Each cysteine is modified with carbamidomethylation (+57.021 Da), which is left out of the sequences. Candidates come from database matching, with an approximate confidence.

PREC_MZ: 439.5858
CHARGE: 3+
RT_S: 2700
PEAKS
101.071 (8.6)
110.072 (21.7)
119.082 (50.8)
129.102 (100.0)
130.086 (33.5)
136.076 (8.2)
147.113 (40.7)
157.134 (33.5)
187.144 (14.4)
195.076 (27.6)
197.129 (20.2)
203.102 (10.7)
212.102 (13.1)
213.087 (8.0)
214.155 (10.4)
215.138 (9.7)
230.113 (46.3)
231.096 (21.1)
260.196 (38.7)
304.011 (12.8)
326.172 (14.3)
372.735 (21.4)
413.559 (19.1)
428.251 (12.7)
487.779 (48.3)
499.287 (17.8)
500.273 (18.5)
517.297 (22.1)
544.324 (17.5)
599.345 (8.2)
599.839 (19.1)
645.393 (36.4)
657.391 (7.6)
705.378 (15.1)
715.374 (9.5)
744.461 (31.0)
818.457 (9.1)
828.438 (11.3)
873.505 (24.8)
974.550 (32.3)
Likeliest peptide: TQITEVKQELK (99%)
Modified residues: none
Calculated monoisotopic mass: 1315.7347 Da
Precursor error: +0.6 ppm
Cleavages seen: 8 of 10
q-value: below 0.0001
Protein: DUF1640 domain-containing protein (HCBAA847_2030, A0AAI8MP79)
Protein's organism: Helicobacter cinaedi
Order not shown by the fragments: T1-Q2, Q8-E9
Peak assignments:
  129.10 y1-H2O
  487.78 y8^2
  230.11 b2
  147.11 y1
  260.20 y2
  645.39 y5
  130.09 y1-NH3
  974.55 y8
  744.46 y6
  873.51 y7
  517.30 y4
  372.74 y6^2
  231.10 int(TE)
  197.13 int(IT-H2O)
  599.84 y10-NH3^2
  500.27 y4-NH3
  499.29 y4-H2O
  544.32 y9^2
  187.14 int(IT-CO)
  326.17 b3-NH3
  212.10 b2-H2O
  428.25 y7-H2O^2
  203.10 int(TE-CO)
  215.14 int(IT)
  101.07 Q immonium
  599.35 y10-H2O^2
  213.09 b2-NH3

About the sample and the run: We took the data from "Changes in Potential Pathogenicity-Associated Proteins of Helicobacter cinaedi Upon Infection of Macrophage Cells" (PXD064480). This one is from Helicobacter cinaedi CCUG 18818 = ATCC BAA-847. The sample: strain: ATCC BAA-847. The protease here was trypsin. The instrument was Q Exactive HF.